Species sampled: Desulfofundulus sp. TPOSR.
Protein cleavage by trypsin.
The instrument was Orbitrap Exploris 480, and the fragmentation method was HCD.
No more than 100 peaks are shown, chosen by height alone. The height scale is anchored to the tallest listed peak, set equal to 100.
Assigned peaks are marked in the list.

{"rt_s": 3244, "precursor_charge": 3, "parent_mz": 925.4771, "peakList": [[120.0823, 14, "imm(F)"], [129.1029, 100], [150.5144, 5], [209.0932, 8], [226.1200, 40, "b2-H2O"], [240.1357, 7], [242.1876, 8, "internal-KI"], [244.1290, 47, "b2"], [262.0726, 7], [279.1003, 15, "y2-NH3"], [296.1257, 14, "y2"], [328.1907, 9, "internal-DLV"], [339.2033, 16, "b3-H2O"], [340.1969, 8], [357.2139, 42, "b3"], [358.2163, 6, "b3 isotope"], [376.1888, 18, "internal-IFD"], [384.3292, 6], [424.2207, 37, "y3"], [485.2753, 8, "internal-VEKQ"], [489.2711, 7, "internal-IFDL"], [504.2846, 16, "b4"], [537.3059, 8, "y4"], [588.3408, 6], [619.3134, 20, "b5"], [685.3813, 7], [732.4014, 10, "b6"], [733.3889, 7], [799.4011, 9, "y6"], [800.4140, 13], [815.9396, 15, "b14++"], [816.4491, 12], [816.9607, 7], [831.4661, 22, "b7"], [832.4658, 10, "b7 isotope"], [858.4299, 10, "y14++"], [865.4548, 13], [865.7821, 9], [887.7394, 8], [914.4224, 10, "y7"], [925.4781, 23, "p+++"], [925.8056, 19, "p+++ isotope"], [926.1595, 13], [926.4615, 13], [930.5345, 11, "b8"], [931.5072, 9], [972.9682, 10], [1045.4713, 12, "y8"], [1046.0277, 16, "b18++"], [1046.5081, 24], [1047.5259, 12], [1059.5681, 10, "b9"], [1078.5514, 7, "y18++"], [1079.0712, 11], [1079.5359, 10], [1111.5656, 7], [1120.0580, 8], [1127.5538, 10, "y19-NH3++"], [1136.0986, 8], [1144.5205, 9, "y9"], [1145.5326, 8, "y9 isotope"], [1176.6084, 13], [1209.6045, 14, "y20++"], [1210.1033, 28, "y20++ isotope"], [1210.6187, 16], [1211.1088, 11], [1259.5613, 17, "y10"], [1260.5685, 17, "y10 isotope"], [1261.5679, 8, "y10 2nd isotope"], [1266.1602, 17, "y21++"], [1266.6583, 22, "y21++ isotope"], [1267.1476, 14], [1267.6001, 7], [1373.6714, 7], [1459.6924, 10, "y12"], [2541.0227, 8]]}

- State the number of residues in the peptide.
  It contains 23 residues.

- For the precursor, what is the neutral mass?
  Subtract 1.00728 from the m/z and multiply the result by 3: 2773.409 Da.

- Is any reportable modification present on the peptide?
  No, nothing to report.

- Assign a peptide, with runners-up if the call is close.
  DKIFDLVVEKQSIDVMDDFLKNY (confidence 0.99)